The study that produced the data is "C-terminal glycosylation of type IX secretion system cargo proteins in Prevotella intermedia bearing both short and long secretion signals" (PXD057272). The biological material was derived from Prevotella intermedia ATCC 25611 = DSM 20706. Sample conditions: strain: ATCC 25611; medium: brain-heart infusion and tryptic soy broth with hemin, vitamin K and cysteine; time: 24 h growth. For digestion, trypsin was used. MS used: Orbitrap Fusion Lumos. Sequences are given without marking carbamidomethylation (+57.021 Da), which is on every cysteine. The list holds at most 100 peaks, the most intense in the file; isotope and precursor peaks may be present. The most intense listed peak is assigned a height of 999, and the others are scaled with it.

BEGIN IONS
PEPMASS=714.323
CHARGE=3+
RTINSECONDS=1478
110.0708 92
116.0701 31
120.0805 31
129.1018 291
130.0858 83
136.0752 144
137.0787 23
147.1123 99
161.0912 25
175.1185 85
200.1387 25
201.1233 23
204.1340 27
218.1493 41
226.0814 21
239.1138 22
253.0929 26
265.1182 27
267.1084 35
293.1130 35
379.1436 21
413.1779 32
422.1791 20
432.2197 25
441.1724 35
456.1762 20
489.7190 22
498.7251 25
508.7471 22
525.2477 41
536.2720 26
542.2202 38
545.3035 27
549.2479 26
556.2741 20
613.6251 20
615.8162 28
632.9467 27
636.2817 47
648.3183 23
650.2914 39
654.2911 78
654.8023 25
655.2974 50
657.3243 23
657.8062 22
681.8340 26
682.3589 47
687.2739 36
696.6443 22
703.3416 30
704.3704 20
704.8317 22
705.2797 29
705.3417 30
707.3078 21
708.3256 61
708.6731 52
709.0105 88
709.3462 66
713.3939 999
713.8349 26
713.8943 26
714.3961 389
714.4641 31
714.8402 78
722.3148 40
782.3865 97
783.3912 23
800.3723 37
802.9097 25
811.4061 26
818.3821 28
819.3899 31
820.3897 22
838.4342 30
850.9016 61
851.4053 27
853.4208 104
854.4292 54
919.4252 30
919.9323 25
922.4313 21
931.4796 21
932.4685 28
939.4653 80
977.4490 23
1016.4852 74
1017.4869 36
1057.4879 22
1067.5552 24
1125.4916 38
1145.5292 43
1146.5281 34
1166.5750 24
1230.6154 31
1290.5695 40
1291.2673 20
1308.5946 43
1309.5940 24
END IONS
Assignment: STDHTYKYEYAKECFAK - 0.99
Modifications: only the fixed ones; Chemical formula: C96H137N23O31S; Backbone bonds with an ion: 13 of 16; Observed mass: 2139.947 Da; Order taken from the database: S1-D3, C14-F15
Marked peaks:
ion	m/z
H immonium	110.0708
F immonium	120.0805
y1-18	129.1018
y1-17	130.0858
Y immonium	136.0752
Y immonium 13C	137.0787
y1	147.1123
a2	161.0912
y2-18	200.1387
y2-17	201.1233
y2	218.1493
int(HT)	239.1138
int(DH)	253.0929
int(TY)	265.1182
int(YE)	293.1130
int(CFA)	379.1436
a4	413.1779
b4	441.1724
int(YEY)	456.1762
b8-18^2	489.7190
b8^2	498.7251
y8^2	508.7471
y4	525.2477
b5	542.2202
int(TYKY)	556.2741
y5-18	636.2817
y5	654.2911
y10^2	654.8023
y5 13C	655.2974
b6-18	687.2739
b6	705.2797
precursor-18^3	708.3256
y6	782.3865
y6 13C	783.3912
y12^2	800.3723
y13^2	850.9016
y13^2 13C	851.4053
y7	853.4208
y7 13C	854.4292
y14^2	919.4252
y14^2 13C	919.9323
y8	1016.4852
y8 13C	1017.4869
b9	1125.4916
y9	1145.5292
y9 13C	1146.5281
y10-18	1290.5695
y10	1308.5946
y10 13C	1309.5940
Probable co-eluting peptide: QNSHAFNIYKQEHIQER/3 at m/z 714.69, with y1 175.1185, y3 432.2197, y4 545.3035, y5 682.3589, y6 811.4061, y7 939.4653, y8 1067.5552, y9 1230.6154